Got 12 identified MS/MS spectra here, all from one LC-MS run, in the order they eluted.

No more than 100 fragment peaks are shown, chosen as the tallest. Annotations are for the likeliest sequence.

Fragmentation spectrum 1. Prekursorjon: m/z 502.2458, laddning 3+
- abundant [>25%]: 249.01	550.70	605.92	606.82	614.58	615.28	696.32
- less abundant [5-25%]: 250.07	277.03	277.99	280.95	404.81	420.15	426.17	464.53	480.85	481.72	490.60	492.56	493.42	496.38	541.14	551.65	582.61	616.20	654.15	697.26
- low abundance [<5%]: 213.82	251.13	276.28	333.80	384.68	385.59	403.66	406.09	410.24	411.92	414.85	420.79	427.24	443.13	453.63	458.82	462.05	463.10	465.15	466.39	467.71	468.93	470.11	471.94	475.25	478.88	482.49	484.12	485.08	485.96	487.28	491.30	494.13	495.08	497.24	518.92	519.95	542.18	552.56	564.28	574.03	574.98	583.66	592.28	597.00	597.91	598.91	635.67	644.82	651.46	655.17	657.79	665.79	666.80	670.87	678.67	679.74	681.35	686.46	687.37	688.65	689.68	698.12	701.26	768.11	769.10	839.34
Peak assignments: 614.58 = y11(2+), 605.92 = y11-H2O(2+), 696.32 = y12(2+), 249.01 = a2, 550.70 = y10(2+), 277.03 = b2, 496.38 = parent-H2O(3+), 464.53 = y12(3+), 541.14 = y5, 420.15 = y8(2+), 654.15 = y6, 679.74 = b12(2+), 384.68 = y7(2+), 655.17 = y6 M+1
ID: LYQNM(+15.99)ANLDHAAK [firm, 99%]
Precursor error: +1.0 ppm | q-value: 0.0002 | Measured neutral mass: 1503.716 Da

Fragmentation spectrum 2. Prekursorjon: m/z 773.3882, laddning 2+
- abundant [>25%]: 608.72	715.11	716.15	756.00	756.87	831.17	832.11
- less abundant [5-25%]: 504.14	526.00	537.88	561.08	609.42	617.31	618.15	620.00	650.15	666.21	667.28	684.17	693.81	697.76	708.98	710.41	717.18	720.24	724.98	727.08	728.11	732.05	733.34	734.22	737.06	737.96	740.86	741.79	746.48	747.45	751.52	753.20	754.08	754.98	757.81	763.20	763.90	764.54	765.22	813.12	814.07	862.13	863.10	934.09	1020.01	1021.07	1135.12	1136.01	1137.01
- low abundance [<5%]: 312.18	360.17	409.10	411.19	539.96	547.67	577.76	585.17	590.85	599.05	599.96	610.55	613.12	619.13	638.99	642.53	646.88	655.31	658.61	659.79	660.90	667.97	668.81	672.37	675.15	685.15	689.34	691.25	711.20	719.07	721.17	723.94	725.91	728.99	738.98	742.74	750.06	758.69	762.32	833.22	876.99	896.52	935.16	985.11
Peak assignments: 715.11 = y8, 716.15 = y8 M+1, 831.17 = b8, 608.72 = y13-H2O(2+), 832.11 = b8 M+1, 667.28 = y14(2+), 862.13 = y9, 1135.12 = y12, 618.15 = y7, 863.10 = y9 M+1, 504.14 = y5, 813.12 = b8-H2O, 684.17 = b7, 666.21 = b7-H2O, 561.08 = y6, 1136.01 = y12 M+1, 613.12 = b6, 585.17 = a6, 411.19 = b4, 685.15 = b7 M+1
ID: IVVVDSAM(+15.99)PGGGSGQR [firm, 99%]
Precursor error: +0.1 ppm | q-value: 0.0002 | Measured neutral mass: 1544.762 Da

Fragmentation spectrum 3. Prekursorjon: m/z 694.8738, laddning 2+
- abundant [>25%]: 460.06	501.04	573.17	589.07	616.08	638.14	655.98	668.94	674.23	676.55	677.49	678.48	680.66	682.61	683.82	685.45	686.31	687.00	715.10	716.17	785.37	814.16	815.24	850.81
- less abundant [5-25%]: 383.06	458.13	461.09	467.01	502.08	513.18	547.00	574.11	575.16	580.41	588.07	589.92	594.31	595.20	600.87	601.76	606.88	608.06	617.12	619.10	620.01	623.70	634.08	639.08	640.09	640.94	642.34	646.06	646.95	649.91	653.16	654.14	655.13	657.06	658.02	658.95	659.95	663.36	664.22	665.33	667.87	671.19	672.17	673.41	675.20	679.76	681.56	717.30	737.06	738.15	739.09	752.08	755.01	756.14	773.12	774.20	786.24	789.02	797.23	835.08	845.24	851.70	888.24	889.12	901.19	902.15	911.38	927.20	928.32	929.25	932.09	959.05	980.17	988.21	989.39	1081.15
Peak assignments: 715.10 = y6, 685.45 = parent-H2O(2+), 616.08 = y5, 501.04 = y4, 674.23 = b7, 716.17 = y6 M+1, 814.16 = y7, 617.12 = y5 M+1, 888.24 = b9, 675.20 = b7 M+1, 988.21 = y9, 889.12 = b9 M+1, 773.12 = b8, 575.16 = b6, 901.19 = y8, 502.08 = y4 M+1, 989.39 = y9 M+1, 383.06 = b4-H2O
ID: SLSISSVVDPQTR [firm, 99%]
Precursor error: +1.7 ppm | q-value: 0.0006 | Measured neutral mass: 1387.733 Da

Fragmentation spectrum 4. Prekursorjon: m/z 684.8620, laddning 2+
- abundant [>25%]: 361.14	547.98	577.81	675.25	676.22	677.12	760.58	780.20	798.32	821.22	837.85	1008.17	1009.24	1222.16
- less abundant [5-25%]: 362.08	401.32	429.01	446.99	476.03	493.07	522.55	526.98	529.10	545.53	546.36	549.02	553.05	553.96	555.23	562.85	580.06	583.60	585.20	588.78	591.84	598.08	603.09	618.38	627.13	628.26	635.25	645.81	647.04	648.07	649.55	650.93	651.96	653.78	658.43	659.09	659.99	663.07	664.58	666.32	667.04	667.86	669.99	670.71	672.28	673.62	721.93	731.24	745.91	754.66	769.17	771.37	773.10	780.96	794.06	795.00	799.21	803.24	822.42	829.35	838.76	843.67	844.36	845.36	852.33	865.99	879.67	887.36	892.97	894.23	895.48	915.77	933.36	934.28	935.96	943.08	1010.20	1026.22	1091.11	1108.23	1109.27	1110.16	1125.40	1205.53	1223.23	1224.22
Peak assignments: 547.98 = b4, 1008.17 = b8, 361.14 = y3, 821.22 = y7, 1222.16 = b10, 1109.27 = b9, 794.06 = b6, 549.02 = b4 M+1, 647.04 = b5, 476.03 = y4, 362.08 = y3 M+1, 795.00 = b6 M+1, 1223.23 = b10 M+1, 648.07 = b5 M+1, 1110.16 = b9 M+1, 803.24 = y7-H2O
ID: RFEDVFVDTLK [good, 95%]
Precursor error: +0.7 ppm | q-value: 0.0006 | Measured neutral mass: 1367.709 Da

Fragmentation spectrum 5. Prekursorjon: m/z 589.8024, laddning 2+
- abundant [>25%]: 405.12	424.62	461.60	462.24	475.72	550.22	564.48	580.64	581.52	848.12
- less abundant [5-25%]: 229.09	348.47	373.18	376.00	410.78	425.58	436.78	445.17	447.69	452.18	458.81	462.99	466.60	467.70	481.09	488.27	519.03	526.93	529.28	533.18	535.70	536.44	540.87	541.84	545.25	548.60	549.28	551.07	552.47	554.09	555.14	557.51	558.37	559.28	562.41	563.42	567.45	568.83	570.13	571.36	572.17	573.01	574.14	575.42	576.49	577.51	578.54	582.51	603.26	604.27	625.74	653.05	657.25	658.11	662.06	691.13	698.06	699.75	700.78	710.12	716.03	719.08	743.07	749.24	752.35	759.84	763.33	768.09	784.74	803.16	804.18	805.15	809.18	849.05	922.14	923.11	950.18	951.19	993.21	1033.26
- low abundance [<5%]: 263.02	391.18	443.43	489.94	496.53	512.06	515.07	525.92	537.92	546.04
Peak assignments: 580.64 = parent-H2O(2+), 475.72 = y8(2+), 803.16 = y7, 950.18 = y8, 603.26 = y5, 533.18 = y9(2+), 488.27 = y4, 716.03 = y6, 951.19 = y8 M+1, 804.18 = y7 M+1, 691.13 = b6, 229.09 = b2, 373.18 = y3, 376.00 = b3, 604.27 = y5 M+1
ID: LDM(+15.99)SLDDLIK [good, 95%]
Precursor error: +0.2 ppm | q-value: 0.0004 | Measured neutral mass: 1177.590 Da

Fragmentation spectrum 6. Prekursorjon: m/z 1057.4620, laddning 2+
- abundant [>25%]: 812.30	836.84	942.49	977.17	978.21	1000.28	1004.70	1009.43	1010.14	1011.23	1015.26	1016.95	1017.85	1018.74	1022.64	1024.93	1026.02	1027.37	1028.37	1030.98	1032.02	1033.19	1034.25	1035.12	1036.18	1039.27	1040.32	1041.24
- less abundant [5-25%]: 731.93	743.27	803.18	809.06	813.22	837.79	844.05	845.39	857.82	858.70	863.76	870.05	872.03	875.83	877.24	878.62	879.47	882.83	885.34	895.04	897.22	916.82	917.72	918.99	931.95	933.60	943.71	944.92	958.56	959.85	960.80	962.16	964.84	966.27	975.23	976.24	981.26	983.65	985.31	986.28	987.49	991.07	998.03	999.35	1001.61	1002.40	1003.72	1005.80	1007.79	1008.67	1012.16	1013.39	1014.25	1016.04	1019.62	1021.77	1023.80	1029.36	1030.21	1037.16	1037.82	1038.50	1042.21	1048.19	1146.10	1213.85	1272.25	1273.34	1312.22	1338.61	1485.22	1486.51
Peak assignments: 942.49 = y16(2+), 1000.28 = y17(2+)
ID: DDDRDDEAEYSPFLGIEK [good, 90%]
Precursor error: -1.4 ppm | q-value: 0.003 | Measured neutral mass: 2112.909 Da

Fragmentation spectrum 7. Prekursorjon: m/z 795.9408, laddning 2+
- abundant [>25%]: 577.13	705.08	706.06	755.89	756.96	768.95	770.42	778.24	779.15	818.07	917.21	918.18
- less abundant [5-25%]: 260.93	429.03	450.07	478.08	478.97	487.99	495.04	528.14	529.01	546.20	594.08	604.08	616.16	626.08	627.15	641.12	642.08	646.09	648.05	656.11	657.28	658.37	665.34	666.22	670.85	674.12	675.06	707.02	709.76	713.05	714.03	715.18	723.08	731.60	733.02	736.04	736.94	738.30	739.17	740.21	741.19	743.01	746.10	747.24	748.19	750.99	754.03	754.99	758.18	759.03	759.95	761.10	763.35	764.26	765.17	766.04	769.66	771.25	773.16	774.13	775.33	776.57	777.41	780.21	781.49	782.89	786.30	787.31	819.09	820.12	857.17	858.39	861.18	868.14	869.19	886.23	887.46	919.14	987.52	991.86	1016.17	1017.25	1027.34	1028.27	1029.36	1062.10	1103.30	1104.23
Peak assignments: 705.08 = y7, 917.21 = y9, 818.07 = y8, 918.18 = y9 M+1, 706.06 = y7 M+1, 819.09 = y8 M+1, 773.16 = b7, 674.12 = b6, 886.23 = b8, 656.11 = b6-H2O, 1016.17 = y10, 1103.30 = y11, 675.06 = b6 M+1, 774.13 = b7 M+1, 1104.23 = y11 M+1, 1017.25 = y10 M+1, 616.16 = y12(2+), 487.99 = b4, 646.09 = a6, 260.93 = b2
ID: FLVQSVVLPDGTSTK [firm, 99%]
Precursor error: +0.4 ppm | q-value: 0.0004 | Measured neutral mass: 1589.867 Da

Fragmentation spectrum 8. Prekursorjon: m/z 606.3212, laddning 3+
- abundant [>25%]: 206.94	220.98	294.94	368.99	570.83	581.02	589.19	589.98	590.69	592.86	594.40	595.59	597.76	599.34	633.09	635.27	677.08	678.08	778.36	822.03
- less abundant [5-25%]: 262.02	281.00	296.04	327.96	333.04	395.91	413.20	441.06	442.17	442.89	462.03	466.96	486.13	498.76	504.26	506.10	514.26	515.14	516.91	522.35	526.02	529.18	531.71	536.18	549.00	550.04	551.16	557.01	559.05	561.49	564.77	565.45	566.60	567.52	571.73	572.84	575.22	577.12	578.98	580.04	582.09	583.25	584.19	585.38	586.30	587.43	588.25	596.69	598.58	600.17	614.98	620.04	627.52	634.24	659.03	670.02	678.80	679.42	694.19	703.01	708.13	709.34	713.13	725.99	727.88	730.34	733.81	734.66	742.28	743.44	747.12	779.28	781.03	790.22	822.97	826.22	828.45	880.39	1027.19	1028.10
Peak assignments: 570.83 = b11(2+), 678.08 = b14(2+), 778.36 = b16(2+), 677.08 = y7, 581.02 = b6, 635.27 = b13(2+), 599.34 = b12(2+), 582.09 = b6 M+1, 549.00 = y5, 514.26 = b10(2+), 333.04 = y3, 620.04 = y6, 462.03 = y4, 790.22 = y8, 694.19 = b7, 262.02 = y2, 550.04 = y5 M+1, 880.39 = b9
ID: VPVSPTLGEFLGASEASR [good, 90%]
Precursor error: +2.8 ppm | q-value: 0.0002 | Measured neutral mass: 1815.942 Da

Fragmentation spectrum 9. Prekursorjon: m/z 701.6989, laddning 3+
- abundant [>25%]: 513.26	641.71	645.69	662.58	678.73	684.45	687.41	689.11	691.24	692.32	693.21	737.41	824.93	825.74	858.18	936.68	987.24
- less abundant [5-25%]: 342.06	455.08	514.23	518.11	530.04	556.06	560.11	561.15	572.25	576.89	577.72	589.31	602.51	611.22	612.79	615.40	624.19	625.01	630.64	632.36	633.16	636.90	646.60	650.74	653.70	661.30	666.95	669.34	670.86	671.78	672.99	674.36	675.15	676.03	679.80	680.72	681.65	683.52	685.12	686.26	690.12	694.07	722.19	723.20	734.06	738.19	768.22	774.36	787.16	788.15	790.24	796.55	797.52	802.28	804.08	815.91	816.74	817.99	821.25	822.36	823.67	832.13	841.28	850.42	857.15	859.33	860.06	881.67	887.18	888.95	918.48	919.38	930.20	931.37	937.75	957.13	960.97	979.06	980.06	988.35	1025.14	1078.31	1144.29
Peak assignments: 824.93 = y14(2+), 691.24 = y11(2+), 513.26 = y8(2+), 641.71 = y10(2+), 881.67 = y15(2+), 796.55 = y13(2+), 342.06 = b3
ID: LDLIGPIVEQPEYNM(+15.99)LSR [good, 85%]
Precursor error: +1.5 ppm | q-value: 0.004 | Measured neutral mass: 2102.075 Da

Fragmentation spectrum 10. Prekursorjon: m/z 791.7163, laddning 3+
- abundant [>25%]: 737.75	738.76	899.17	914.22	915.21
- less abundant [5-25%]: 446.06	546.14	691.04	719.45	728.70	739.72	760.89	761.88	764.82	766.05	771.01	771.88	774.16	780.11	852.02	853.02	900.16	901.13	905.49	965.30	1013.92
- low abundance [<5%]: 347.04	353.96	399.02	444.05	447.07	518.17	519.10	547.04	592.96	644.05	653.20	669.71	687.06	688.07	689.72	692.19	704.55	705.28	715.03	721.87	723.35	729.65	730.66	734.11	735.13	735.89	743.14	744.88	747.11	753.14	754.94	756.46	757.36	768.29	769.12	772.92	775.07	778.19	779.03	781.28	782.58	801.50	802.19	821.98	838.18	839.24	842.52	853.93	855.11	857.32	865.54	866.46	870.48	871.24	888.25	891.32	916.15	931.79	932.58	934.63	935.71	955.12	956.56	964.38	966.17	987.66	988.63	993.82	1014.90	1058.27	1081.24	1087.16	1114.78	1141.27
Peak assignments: 737.75 = y13(2+), 914.22 = y17(2+), 899.17 = b8, 900.16 = b8 M+1, 546.14 = b4, 852.02 = y8, 771.01 = b7, 965.30 = y9, 446.06 = y4, 853.02 = y8 M+1, 347.04 = y3, 399.02 = b3, 547.04 = b4 M+1, 966.17 = y9 M+1
ID: LVWFPGAQPPEWLDGSM(+15.99)VGDR [firm, 99%]
Precursor error: +0.5 ppm | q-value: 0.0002 | Measured neutral mass: 2372.127 Da

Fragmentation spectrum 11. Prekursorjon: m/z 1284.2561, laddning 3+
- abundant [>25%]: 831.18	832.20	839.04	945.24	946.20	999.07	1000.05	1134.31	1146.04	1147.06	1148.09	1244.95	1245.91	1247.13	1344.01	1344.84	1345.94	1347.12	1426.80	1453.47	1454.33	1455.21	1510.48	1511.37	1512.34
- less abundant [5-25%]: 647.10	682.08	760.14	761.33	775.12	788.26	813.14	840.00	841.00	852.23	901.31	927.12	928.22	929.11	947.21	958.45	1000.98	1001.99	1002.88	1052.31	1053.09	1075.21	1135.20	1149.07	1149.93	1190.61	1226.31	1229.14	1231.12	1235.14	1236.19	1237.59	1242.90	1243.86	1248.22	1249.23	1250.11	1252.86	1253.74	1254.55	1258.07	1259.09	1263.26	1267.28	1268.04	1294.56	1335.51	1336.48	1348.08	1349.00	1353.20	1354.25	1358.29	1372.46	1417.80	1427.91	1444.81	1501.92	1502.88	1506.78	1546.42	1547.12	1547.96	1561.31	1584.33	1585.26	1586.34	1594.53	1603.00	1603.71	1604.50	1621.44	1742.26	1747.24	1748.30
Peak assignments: 1146.04 = y9, 1147.06 = y9 M+1, 999.07 = y8, 1453.47 = y26(2+) or b14-H2O, 1344.01 = b26-H2O(2+), 1510.48 = y27(2+), 1000.05 = y8 M+1, 839.04 = y7, 945.24 = b9, 831.18 = b8, 1243.86 = b24-H2O(2+), 840.00 = y7 M+1, 1252.86 = b24(2+), 928.22 = b9-NH3, 1603.00 = y29(2+), 1353.20 = b26(2+), 760.14 = b7, 647.10 = b6, 1294.56 = b25-H2O(2+), 1190.61 = y21(2+), 1052.31 = y19(2+), 901.31 = y16(2+), 958.45 = y17(2+)
ID: VFADTLLANPDAENIYTSNVEGGLTVFC(+57.02)PM(+15.99)DDAM(+15.99)K [firm, 99%]
Precursor error: +1.1 ppm | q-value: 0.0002 | Measured neutral mass: 3849.746 Da

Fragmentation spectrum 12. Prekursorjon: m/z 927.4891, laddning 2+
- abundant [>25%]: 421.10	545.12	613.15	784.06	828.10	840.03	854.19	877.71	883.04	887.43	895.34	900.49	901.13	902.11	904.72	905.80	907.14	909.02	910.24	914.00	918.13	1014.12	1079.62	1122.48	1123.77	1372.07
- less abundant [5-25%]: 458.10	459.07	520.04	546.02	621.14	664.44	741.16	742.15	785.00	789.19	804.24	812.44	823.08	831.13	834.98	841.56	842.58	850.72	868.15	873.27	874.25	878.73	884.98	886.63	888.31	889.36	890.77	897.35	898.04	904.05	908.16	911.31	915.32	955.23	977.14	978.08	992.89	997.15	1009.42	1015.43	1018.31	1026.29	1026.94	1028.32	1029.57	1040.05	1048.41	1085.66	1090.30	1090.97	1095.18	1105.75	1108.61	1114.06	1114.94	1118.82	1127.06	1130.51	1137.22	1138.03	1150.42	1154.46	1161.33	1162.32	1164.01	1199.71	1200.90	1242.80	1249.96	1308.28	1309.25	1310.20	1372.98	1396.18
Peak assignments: 1014.12 = y10, 545.12 = y5, 828.10 = y8, 840.03 = b7, 918.13 = parent-H2O(2+), 1161.33 = y11, 741.16 = y7, 1309.25 = b12, 1095.18 = b10-H2O, 1310.20 = b12 M+1, 1162.32 = y11 M+1, 458.10 = y4, 1308.28 = y12, 1026.29 = b9
ID: ALFDVFFGESPVSPTLK [good, 90%]
Precursor error: +1.4 ppm | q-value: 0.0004 | Measured neutral mass: 1852.964 Da

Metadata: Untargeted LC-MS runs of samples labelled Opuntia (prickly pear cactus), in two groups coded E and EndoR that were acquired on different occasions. The enzyme used for digestion was trypsin. Fragmentation used: CID. Low-resolution MS/MS; allow 0.5 m/z on fragment masses.